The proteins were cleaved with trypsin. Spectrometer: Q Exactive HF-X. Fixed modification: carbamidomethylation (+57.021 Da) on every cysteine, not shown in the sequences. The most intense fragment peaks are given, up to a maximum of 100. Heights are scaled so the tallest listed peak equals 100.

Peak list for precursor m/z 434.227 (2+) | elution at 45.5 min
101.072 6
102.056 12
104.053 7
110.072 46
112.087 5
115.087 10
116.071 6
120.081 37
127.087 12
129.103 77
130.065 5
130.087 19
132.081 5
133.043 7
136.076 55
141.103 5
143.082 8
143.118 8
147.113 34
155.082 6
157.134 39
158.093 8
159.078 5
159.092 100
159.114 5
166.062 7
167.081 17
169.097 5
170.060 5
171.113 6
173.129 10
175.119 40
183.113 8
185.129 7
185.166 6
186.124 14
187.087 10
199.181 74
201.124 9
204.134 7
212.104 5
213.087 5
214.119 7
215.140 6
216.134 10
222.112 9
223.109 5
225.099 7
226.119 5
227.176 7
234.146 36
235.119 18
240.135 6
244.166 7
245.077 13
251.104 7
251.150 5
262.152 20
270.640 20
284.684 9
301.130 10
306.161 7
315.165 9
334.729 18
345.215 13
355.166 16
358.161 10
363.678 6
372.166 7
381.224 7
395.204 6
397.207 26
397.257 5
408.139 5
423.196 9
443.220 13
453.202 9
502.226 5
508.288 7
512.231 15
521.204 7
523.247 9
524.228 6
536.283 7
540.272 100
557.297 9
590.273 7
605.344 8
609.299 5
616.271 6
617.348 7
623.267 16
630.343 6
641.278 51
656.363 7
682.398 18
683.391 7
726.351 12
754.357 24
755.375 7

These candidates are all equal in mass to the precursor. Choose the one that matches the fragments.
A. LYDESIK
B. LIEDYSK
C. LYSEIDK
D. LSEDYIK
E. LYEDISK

Option B.

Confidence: 0.98
Explained peaks:
- 147.113: y1
- 234.146: y2
- 397.207: y3
- 512.231: y4
- 641.278: y5
- 754.357: y6
- 227.176: b2
- 129.103: y1-H2O
- 130.087: y1-NH3
- 216.134: y2-H2O
- 623.267: y5-H2O
- 199.181: a2
- 358.161: int IED
- 408.139: int EDY
- 102.056: Imm-E
- 136.076: Imm-Y